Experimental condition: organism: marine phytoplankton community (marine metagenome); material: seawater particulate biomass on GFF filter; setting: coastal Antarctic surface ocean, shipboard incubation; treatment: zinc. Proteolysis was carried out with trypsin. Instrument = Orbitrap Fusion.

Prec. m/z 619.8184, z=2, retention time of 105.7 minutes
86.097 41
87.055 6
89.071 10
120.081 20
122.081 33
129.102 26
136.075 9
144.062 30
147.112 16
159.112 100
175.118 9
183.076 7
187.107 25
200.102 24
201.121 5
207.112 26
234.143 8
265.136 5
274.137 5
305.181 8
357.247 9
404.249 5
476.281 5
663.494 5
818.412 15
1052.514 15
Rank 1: SVSFDDIAVASK (99%)
Mods: none
Elemental formula: C54H87N13O20
Theoretical neutral mass: 1237.6190 Da
Backbone bonds with an ion: 7 of 11
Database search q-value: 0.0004
Neutral mass: 1237.622 Da
Order taken from the database: S1-V2, D5-A8
Interpreted peaks:
imm L/I	86.097
imm F	120.081
y1-H2O	129.102
y1	147.112
a2	159.112
b2	187.107
y2	234.143
b3	274.137
y3	305.181
y4	404.249
y8	818.412
y10	1052.514